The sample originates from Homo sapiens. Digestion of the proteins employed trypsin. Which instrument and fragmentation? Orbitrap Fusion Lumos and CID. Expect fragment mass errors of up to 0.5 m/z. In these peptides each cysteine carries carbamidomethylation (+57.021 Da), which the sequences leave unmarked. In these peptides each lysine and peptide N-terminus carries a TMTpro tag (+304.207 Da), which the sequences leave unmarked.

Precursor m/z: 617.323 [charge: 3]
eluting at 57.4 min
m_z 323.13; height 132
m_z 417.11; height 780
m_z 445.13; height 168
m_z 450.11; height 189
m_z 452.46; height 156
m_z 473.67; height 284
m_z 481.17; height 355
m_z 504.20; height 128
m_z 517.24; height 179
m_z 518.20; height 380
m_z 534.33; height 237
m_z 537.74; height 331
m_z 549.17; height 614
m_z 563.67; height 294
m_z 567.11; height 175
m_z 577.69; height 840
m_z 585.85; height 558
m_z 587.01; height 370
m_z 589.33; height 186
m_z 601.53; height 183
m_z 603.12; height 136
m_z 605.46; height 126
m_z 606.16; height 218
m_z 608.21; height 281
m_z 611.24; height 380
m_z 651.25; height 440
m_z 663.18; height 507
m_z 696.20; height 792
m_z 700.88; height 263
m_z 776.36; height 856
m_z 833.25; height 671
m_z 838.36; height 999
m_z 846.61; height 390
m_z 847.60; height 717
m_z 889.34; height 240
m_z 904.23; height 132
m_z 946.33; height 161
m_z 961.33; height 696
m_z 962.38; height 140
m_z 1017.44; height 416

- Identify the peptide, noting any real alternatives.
  AETGLLGAHFVCDR
Est. probability: 99%
Alternative assignments: none in contention

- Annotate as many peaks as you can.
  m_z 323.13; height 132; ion unknown
m_z 417.11; height 780; ion y6²⁺
m_z 445.13; height 168; ion b6²⁺
m_z 450.11; height 189; ion y3
m_z 452.46; height 156; ion y7²⁺
m_z 473.67; height 284; ion b7²⁺
m_z 481.17; height 355; ion y8²⁺
m_z 504.20; height 128; ion unknown
m_z 517.24; height 179; ion unknown
m_z 518.20; height 380; ion unknown
m_z 534.33; height 237; ion unknown
m_z 537.74; height 331; ion y9²⁺
m_z 549.17; height 614; ion y4
m_z 563.67; height 294; ion unknown
m_z 567.11; height 175; ion unknown
m_z 577.69; height 840; ion b9²⁺
m_z 585.85; height 558; ion unknown
m_z 587.01; height 370; ion unknown
m_z 589.33; height 186; ion unknown
m_z 601.53; height 183; ion unknown
m_z 603.12; height 136; ion unknown
m_z 605.46; height 126; ion unknown
m_z 606.16; height 218; ion b3
m_z 608.21; height 281; ion unknown
m_z 611.24; height 380; ion p-H2O³⁺
m_z 651.25; height 440; ion b10²⁺
m_z 663.18; height 507; ion b4
m_z 696.20; height 792; ion y5
m_z 700.88; height 263; ion b11²⁺
m_z 776.36; height 856; ion b5
m_z 833.25; height 671; ion y6
m_z 838.36; height 999; ion b13²⁺
m_z 846.61; height 390; ion unknown
m_z 847.60; height 717; ion unknown
m_z 889.34; height 240; ion b6
m_z 904.23; height 132; ion y7
m_z 946.33; height 161; ion b7
m_z 961.33; height 696; ion y8
m_z 962.38; height 140; ion y8 13C
m_z 1017.44; height 416; ion b8

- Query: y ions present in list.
  y3, y4, y5, y6, y7, y8 and y9.

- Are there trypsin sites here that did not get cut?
  It has none.

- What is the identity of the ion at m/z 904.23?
  mz=904.23; ion=y7; description=the last 7 residues (AHFVCDR), charge 1+